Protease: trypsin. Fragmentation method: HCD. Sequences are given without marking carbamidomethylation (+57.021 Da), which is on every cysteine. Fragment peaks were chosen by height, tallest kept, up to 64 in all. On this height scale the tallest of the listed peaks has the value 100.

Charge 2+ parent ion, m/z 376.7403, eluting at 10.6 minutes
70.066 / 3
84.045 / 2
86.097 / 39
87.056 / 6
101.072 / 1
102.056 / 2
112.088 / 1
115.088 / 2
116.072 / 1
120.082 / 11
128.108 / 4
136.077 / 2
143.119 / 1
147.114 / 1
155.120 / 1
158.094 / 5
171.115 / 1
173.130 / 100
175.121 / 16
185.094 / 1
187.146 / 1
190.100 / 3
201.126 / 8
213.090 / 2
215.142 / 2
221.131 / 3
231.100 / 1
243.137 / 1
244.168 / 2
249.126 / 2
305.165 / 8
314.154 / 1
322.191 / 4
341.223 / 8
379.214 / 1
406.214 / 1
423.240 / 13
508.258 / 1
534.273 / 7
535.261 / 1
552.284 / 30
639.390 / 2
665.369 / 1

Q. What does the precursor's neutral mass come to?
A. 751.466 Da = 2 × (m/z − 1.00728).

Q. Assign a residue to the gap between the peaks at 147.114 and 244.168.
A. The difference is 97.054, which corresponds to proline (P), residue mass 97.053.

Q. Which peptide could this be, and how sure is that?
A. IGIQPPK
Probability correct: 95%
Other candidates: none close

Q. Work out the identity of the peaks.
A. 86.097 (imm(L/I)) | 341.223 (y3) | 70.066 (imm(P)) | 244.168 (y2) | 84.045 (imm(Q-NH3)) | 639.390 (y6) | 101.072 (imm(Q)) | 143.119 (a2) | 147.114 (y1) | 171.115 (b2)